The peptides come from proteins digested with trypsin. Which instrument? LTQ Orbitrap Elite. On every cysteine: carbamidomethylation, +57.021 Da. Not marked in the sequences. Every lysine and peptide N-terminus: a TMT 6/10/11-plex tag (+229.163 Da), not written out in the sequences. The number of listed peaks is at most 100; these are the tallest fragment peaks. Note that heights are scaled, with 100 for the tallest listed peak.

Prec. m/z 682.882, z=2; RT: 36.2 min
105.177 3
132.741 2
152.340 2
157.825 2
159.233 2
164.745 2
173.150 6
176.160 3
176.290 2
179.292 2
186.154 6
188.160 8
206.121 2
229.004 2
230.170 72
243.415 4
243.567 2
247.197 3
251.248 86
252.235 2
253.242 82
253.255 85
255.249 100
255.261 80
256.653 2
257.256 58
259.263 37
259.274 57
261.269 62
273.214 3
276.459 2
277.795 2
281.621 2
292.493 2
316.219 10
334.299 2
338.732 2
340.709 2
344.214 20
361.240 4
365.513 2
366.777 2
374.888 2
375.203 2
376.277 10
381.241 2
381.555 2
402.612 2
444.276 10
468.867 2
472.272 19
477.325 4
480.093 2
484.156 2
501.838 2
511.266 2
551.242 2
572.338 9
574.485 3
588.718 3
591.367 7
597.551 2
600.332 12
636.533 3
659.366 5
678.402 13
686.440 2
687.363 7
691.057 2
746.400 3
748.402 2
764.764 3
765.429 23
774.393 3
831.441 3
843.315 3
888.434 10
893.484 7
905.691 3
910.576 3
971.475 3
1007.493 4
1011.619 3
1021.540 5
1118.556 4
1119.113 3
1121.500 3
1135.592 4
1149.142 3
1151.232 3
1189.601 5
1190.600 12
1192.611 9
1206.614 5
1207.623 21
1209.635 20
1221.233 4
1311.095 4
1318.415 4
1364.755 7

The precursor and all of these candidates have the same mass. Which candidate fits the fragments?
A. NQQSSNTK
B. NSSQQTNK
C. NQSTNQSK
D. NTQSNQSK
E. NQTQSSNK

A (NQQSSNTK). Matched b and y fragment ions: 13 for A, 5 for B, 7 for C, 5 for D and 5 for E.

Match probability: 99%
Fragment ions:
230.17 intact tag
316.22 a1
344.21 b1
376.28 y1
444.28 a2
472.27 b2
477.33 y2
572.34 a3
591.37 y3
600.33 b3
659.37 a4
678.40 y4
687.36 b4
746.40 a5
748.40 y5-NH3
765.43 y5
774.39 b5
888.43 b6
893.48 y6
971.48 b7-H2O
1021.54 y7
1364.76 p